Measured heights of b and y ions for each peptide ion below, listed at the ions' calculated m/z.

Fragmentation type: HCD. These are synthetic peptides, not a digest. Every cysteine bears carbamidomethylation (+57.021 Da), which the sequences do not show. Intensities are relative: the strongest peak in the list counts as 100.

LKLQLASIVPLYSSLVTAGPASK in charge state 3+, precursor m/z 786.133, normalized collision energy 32
147.113 10 y1
234.145 10 y2
242.186 5 b2
402.235 33 y4
459.256 64 y5
530.293 42 y6
532.347 8 b10++
588.889 5 b11++
631.341 81 y7
667.450 8 b6
670.421 5 b12++
695.882 21 y14++
730.409 100 y8
754.482 18 b7
843.493 26 y9
867.566 27 b8
930.525 38 y10
966.635 81 b9
1017.557 48 y11
1176.771 27 b11
1180.621 41 y12
1293.705 9 y13
1390.758 26 y14

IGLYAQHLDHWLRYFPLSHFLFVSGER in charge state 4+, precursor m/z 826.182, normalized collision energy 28
175.119 18 y1
284.197 18 b3
448.215 27 y4
546.285 18 y9++
547.283 36 y5
694.352 91 y6
764.401 36 y18+++
783.415 45 b7
807.436 100 y7
832.431 55 b20+++
840.438 9 y20+++
870.125 27 b21+++
886.124 27 y21+++
919.148 18 b22+++
928.810 9 y22+++
952.489 27 y23+++
954.504 45 y8
957.494 18 b15++
1006.844 9 y24+++
1011.526 18 b9
1062.562 9 b17++
1063.545 18 y26+++
1106.078 36 b18++

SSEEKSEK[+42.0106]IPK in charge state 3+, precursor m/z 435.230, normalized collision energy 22
147.113 2 y1
175.071 26 b2
244.166 14 y2
357.250 3 y3
372.219 2 y6++
436.266 8 y7++
474.219 3 b8++
500.787 24 y8++
527.355 5 y4
565.309 100 y9++
608.825 68 y10++
656.398 2 y5
743.430 7 y6
871.525 1 y7
947.432 2 b8

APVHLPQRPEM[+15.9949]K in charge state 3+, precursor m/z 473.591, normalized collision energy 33
147.113 8 y1
169.097 35 b2
268.166 4 b3
294.148 10 y2
405.224 10 b4
451.232 43 y7++
507.774 31 y8++
518.309 6 b5
520.244 5 y4
563.312 10 b10++
576.303 54 y9++
625.837 29 y10++
636.830 1 b11++
674.364 11 y11++
676.345 2 y5
804.403 5 y6
901.456 100 y7
1014.540 16 y8

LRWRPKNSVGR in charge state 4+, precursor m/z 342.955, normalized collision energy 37
175.119 18 y1
232.140 100 y2
270.192 9 b2
306.690 13 b4++
331.209 19 y3
355.216 6 b5++
418.241 18 y4
419.264 14 b6++
456.272 2 b3
457.270 6 y8++
476.285 9 b7++
519.801 1 b8++
532.284 2 y5
569.336 1 b9++
612.373 2 b4
709.426 6 b5

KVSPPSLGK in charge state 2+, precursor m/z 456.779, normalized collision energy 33
147.113 11 y1
204.134 41 y2
228.171 11 b2
299.682 3 y6++
315.203 5 b3
317.218 8 y3
404.250 5 y4
412.255 3 b4
501.303 26 y5
596.340 4 b6
598.356 92 y6
685.388 100 y7
709.424 3 b7
766.446 4 b8
784.456 25 y8

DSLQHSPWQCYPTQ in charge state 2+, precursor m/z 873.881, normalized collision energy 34
147.076 49 y1
203.066 2 b2
248.124 44 y2
316.150 2 b3
345.177 100 y3
444.209 4 b4
476.220 3 b8++
508.240 15 y4
540.249 5 b9++
581.268 18 b5
620.264 3 b10++
668.300 56 b6
765.353 4 b7
796.329 3 y6
951.432 10 b8
1079.490 11 b9
1239.521 7 b10
1402.584 4 b11

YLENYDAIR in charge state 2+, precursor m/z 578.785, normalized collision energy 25
175.119 11 y1
277.155 76 b2
288.203 6 y2
359.240 13 y3
406.197 12 b3
440.712 4 y7++
474.267 22 y4
497.254 10 y8++
520.240 3 b4
637.330 16 y5
683.304 2 b5
751.373 36 y6
880.416 100 y7
993.500 12 y8

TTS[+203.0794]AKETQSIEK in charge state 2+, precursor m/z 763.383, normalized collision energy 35
147.113 26 y1
203.103 27 b2
276.155 30 y2
389.239 8 y3
476.271 24 y4
481.761 14 y8++
517.280 13 y9++
604.330 19 y5
662.336 83 y10++
705.378 55 y6
834.420 67 y7
962.515 41 y8
1033.552 25 y9
1323.664 100 y10

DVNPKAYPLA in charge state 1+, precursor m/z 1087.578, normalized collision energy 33
203.139 2 y2
215.103 13 b2
300.192 13 y3
329.146 32 b3
426.198 8 b4
463.255 11 y4
554.293 13 b5
625.330 100 b6
662.387 1 y6
759.440 22 y7
788.394 56 b7
873.483 1 y8
885.446 1 b8
972.551 2 y9
998.531 2 b9

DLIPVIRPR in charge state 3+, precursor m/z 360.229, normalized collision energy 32
175.119 3 y1
229.118 8 b2
271.182 2 y4++
272.172 4 y2
320.716 3 y5++
369.243 100 y6++
425.785 23 y7++
428.273 1 y3
541.357 5 y4
640.425 5 y5
737.478 5 y6

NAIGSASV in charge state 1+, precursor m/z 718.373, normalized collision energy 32
118.086 2 y1
186.087 92 b2
205.118 33 y2
276.155 7 y3
299.171 100 b3
356.193 20 b4
363.187 5 y4
420.209 16 y5
443.225 10 b5
514.262 8 b6
533.293 20 y6

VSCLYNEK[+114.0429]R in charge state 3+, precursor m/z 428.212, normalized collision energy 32
175.119 29 y1
187.108 16 b2
330.675 1 y4++
347.138 14 b3
412.206 4 y5++
417.257 43 y2
460.222 6 b4
468.749 2 y6++
546.299 40 y3
548.764 3 y7++
592.280 1 y8++
660.342 85 y4
823.406 100 y5
936.490 48 y6